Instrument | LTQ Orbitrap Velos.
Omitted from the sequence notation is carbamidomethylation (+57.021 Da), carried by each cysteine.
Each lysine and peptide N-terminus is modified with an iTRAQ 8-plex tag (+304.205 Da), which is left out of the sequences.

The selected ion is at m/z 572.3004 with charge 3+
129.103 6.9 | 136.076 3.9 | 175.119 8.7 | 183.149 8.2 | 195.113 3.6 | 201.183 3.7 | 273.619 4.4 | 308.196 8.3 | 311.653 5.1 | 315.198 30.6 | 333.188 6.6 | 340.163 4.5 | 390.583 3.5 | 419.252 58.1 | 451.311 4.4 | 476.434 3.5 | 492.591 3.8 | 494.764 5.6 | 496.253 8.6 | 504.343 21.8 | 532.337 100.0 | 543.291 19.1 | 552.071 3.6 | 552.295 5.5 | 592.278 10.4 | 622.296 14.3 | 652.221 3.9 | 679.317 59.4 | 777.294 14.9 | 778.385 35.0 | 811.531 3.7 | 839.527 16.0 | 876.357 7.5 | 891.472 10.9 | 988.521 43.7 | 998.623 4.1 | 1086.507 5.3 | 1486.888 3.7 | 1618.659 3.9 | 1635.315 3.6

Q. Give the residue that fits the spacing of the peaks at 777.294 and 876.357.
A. Peak-to-peak difference 99.063; matches valine (V), residue mass 99.068.

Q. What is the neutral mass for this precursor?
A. 1713.879 Da; that is (m/z − 1.00728) times 3.

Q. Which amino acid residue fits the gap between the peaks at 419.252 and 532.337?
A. Gap of 113.085 observed, consistent with residue mass 113.084 for leucine or isoleucine (L/I).

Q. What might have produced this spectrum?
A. NIPPLVGGS(+79.97)YASR [99%]

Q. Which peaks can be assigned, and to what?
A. 532.337 is b2, 679.317 is y7-H3PO4, 419.252 is b1, 988.521 is y10-H3PO4, 778.385 is y8-H3PO4, 504.343 is a2, 543.291 is y11-H3PO4 2+, 839.527 is b5, 777.294 is y7, 622.296 is y6-H3PO4, 891.472 is y9-H3PO4, 592.278 is y11 2+, 175.119 is y1, 496.253 is y4, 308.196 is int(IPP), 876.357 is y8, 333.188 is y3, 494.764 is y10-H3PO4 2+, 1086.507 is y10, 311.653 is y6-H3PO4 2+, 340.163 is y7-H3PO4 2+, 136.076 is imm Y, 811.531 is a5, 195.113 is int(PP)